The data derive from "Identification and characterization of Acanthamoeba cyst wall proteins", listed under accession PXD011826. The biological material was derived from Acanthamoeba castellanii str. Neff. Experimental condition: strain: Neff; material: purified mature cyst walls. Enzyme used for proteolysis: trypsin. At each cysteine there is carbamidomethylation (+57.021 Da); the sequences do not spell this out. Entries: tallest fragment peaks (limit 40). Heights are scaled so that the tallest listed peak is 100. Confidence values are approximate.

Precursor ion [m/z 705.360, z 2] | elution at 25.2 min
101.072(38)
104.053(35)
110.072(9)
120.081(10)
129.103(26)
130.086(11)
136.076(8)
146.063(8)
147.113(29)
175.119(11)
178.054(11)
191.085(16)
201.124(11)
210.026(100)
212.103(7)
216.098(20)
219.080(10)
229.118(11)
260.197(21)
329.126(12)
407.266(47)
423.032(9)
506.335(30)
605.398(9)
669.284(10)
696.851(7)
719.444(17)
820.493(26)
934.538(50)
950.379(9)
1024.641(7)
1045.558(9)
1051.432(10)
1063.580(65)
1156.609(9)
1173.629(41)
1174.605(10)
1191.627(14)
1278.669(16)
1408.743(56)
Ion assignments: 101.072 [imm(Q)] | 104.053 [imm(M)] | 120.081 [imm(F)] | 129.103 [y1-H2O] | 130.086 [y1-NH3] | 147.113 [y1] | 191.085 [a2] | 216.098 [internal SQ] | 219.080 [b2] | 260.197 [y2] | 329.126 [b3-H2O] | 407.266 [y3] | 506.335 [y4] | 605.398 [y5] | 696.851 [p-NH3²⁺] | 719.444 [y6] | 820.493 [y7] | 934.538 [y8] | 1063.580 [y9] | 1173.629 [y10-H2O] | 1174.605 [y10-NH3] | 1191.627 [y10] | 1278.669 [y11]
Peptide call: MSQENTNVVFLK, probability 0.99
Modified residues: none
Molecular formula: C61H100N16O20S
Theoretical neutral mass: 1408.7021 Da
Bond coverage: 11 of 11
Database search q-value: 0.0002